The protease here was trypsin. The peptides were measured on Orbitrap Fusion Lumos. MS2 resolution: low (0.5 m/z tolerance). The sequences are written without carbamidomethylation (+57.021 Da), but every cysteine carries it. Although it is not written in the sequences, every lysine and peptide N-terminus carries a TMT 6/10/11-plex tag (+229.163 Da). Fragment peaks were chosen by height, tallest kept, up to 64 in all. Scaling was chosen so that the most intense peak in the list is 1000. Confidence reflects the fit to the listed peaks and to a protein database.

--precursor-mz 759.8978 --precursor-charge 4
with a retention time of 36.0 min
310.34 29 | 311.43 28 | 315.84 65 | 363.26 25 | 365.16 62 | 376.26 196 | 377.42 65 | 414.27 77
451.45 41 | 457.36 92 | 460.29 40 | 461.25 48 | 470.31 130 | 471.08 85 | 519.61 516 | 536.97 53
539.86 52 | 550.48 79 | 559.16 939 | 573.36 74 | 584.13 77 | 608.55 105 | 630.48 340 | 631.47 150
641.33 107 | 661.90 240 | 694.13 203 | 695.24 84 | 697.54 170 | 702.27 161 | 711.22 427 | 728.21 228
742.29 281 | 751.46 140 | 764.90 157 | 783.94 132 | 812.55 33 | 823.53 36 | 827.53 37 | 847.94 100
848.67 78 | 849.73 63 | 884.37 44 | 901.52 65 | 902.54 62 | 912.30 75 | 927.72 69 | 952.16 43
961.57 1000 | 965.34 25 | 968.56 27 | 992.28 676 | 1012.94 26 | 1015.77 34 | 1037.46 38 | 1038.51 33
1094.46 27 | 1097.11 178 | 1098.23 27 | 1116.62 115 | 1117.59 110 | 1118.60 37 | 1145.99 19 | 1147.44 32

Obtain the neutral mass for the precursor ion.
3035.562 Da = 4 × (m/z − 1.00728).

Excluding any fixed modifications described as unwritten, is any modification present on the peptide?
Yes, the peptide carries phosphorylation on S21.

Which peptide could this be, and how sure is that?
{"NIPSIFNTPEPTTTQEPLVGS(+79.97)QK": 0.99}

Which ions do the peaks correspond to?
315.84	y4-H3PO4^2
376.26	y1
377.42	y1 M+1
414.27	y5^2
457.36	b2
470.31	y7-H3PO4^2
519.61	y7^2
573.36	y3-H3PO4
630.48	y4-H3PO4
631.47	y4-H3PO4 M+1
641.33	b4
711.22	b11-H2O^2 or y4-NH3
728.21	y4
827.53	y5
847.94	y13^2
901.52	b6
1037.46	y7
1116.62	b8

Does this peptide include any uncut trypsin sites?
Missed sites: 0.

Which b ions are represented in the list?
b2, b4, b6 and b8.

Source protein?
HMG box transcription factor BBX (BBX, Q8WY36), residues 802 to 824.